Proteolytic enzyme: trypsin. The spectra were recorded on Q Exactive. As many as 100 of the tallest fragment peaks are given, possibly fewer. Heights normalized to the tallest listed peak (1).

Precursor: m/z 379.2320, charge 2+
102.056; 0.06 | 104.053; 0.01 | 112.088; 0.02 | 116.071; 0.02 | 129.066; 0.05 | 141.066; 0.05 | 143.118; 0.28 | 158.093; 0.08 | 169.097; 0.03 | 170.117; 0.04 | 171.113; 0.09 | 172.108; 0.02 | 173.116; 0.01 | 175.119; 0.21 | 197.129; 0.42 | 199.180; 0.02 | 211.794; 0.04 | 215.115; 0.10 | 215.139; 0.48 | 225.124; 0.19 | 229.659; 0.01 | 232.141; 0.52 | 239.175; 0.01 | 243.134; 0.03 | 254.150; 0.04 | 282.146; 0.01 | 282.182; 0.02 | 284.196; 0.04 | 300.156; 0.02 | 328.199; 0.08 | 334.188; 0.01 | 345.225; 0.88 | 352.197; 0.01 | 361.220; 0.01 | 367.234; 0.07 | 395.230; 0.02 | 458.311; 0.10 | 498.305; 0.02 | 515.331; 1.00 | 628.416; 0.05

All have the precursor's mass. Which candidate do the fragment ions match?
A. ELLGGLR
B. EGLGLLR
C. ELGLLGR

(C)

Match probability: 0.99
Ion assignments:
102.056 a1
112.088 R-NH3 immonium
143.118 int LG-CO
158.093 y1-NH3
171.113 int LG
175.119 y1
215.115 y2-NH3
215.139 a2
225.124 b2-H2O
229.659 y4^2+
232.141 y2
243.134 b2
282.146 b3-H2O
284.196 int LGL
300.156 b3
328.199 y3-NH3
345.225 y3
395.230 b4-H2O
458.311 y4
498.305 y5-NH3
515.331 y5
628.416 y6